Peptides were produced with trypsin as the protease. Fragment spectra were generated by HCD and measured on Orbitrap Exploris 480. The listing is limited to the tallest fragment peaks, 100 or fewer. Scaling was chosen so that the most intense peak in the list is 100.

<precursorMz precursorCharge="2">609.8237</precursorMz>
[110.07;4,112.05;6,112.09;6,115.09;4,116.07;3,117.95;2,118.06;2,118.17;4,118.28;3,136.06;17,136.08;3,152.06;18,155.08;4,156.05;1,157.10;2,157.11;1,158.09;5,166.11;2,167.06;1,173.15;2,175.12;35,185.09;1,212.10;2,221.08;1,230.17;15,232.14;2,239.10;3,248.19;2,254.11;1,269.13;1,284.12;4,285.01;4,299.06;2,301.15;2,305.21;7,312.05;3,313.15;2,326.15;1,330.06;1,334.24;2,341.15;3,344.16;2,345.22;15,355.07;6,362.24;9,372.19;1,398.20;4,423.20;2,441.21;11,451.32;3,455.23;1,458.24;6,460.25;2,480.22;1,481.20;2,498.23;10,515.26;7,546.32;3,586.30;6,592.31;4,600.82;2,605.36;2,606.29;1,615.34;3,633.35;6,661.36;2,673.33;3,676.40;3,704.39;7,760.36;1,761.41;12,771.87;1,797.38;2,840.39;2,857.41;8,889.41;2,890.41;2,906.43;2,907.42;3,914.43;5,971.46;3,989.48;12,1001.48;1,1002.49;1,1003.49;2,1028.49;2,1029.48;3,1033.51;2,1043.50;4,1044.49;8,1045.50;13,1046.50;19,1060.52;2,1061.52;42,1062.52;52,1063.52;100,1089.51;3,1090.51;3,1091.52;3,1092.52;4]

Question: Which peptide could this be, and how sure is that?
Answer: [+304.2071]-GPSSAGPGER (very high, 99%)

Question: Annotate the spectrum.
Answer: 112.09: imm(R-NH3); 157.11: y1-H2O; 158.09: y1-NH3; 175.12: y1; 212.10: int GPG; 284.12: int PGE; 305.21: intact tag; 313.15: int SAGP; 334.24: a1; 341.15: int GPGE; 344.16: y3-NH3; 362.24: b1; 441.21: y4-NH3; 458.24: y4; 498.23: y5-NH3; 515.26: y5; 546.32: b3; 586.30: y6; 600.82: precursor-H2O++; 605.36: a4; 615.34: b4-H2O; 633.35: b4; 673.33: y7; 676.40: a5; 704.39: b5; 760.36: y8; 761.41: b6; 840.39: y9-NH3; 857.41: y9

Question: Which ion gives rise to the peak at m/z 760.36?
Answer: The signal at m/z 760.36 is annotated y8: the last 8 residues (SSAGPGER), charge 1+.

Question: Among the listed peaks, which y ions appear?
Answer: y1, y4, y5, y6, y7, y8 and y9.

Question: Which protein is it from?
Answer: Zinc finger protein 316 (ZNF316, A6NFI3), residues 962 to 971.